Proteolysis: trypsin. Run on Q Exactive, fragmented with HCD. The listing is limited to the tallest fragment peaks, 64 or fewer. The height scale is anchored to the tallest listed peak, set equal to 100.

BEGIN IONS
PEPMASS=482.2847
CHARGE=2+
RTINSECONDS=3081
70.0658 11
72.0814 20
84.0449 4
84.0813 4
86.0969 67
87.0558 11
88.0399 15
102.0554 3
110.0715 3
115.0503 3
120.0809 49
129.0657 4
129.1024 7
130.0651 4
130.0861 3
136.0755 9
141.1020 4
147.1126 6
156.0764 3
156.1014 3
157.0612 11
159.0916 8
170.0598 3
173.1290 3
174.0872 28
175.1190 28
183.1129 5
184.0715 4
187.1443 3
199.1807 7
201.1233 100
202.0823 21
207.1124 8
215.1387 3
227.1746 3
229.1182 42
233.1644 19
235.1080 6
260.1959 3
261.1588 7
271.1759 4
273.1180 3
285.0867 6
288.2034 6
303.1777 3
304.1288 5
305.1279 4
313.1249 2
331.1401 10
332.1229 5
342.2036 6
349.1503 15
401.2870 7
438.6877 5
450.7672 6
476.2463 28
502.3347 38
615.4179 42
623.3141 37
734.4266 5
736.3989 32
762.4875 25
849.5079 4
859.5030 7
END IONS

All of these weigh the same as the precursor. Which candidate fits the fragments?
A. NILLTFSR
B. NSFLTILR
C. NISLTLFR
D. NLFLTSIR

Option B: NSFLTILR. The number of matched b and y ions is 2 for A, 8 for B, 2 for C and 3 for D.

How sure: high, 99%
Peaks accounted for: Imm-L/I (86.0969); a1 (87.0558); Imm-F (120.0809); a2 (174.0872); y1 (175.1190); b2-H2O (184.0715); int. LT-CO (187.1443); int. IL-CO (199.1807); b2 (202.0823); int. SF-CO (207.1124); int. LT (215.1387); int. IL (227.1746); int. FL-CO (233.1644); int. SF (235.1080); int. FL (261.1588); y2-NH3 (271.1759); y2 (288.2034); b3-H2O (331.1401); b3-NH3 (332.1229); b3 (349.1503); y3 (401.2870); y4 (502.3347); y5 (615.4179); y6 (762.4875)
Probably mixed in: DILFSVDR [z=2] - b2 (229.1182); b3 (342.2036); y4 (476.2463); y5 (623.3141); y6 (736.3989)